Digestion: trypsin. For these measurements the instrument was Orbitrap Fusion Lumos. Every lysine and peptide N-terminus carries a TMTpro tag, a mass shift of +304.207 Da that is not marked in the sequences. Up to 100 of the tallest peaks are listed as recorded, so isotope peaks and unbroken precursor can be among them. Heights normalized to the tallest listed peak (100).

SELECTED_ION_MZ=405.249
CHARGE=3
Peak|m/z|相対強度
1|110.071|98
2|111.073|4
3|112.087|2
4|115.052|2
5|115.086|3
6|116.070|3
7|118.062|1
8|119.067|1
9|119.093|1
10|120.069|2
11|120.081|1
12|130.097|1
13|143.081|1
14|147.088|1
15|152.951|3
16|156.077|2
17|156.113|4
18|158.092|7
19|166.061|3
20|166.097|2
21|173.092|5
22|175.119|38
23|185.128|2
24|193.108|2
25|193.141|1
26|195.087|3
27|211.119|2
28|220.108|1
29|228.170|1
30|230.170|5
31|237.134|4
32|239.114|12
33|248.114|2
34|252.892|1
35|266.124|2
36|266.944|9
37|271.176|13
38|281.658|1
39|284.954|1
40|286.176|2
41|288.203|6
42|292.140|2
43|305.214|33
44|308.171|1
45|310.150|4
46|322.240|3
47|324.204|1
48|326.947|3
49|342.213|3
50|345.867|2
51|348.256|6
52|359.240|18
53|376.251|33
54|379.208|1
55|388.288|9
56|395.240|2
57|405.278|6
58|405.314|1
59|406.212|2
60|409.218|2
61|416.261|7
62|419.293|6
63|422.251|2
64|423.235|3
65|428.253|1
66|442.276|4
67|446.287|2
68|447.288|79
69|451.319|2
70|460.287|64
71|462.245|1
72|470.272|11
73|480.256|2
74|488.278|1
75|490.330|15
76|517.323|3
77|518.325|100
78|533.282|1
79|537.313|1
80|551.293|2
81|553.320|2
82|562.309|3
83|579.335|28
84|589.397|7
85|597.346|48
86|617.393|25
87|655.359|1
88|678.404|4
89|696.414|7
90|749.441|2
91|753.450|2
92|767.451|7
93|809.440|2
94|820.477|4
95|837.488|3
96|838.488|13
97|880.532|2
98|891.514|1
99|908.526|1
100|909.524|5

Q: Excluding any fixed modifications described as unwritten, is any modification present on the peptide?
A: Modifications to report: none.

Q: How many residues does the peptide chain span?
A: Length: 9 residues.

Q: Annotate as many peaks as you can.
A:
| m/z | ion |
|---|---|
| 175.119 | y1 |
| 288.203 | y2 |
| 359.240 | y3 |
| 460.287 | y4 |
| 597.346 | y5 |
| 696.414 | y6 |
| 767.451 | y7 |
| 838.488 | y8 |
| 376.251 | b1 |
| 447.288 | b2 |
| 518.325 | b3 |
| 617.393 | b4 |
| 428.253 | b6 2+ |
| 158.092 | y1-NH3 |
| 271.176 | y2-NH3 |
| 342.213 | y3-NH3 |
| 442.276 | y4-H2O |
| 579.335 | y5-H2O |
| 678.404 | y6-H2O |
| 749.441 | y7-H2O |
| 820.477 | y8-H2O |
| 837.488 | b6-H2O |
| 908.526 | b7-H2O |
| 348.256 | a1 |
| 419.293 | a2 |
| 490.330 | a3 |
| 589.397 | a4 |
| 115.086 | int AA-CO |
| 143.081 | int AA |
| 173.092 | int TA |
| 185.128 | int AI |
| 211.119 | int HT-CO |
| 237.134 | int VH |
| 239.114 | int HT |
| 286.176 | int TAI |
| 292.140 | int HTA-H2O |
| 308.171 | int AVH |
| 310.150 | int HTA |
| 379.208 | int AAVH |
| 409.218 | int AVHT |
| 423.235 | int HTAI |
| 110.071 | immonium H |
| 112.087 | immonium R-NH3 |
| 305.214 | tag ion |
| 111.073 | immonium H M+1 |

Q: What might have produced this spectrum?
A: AAAVHTAIR
ID confidence: 99%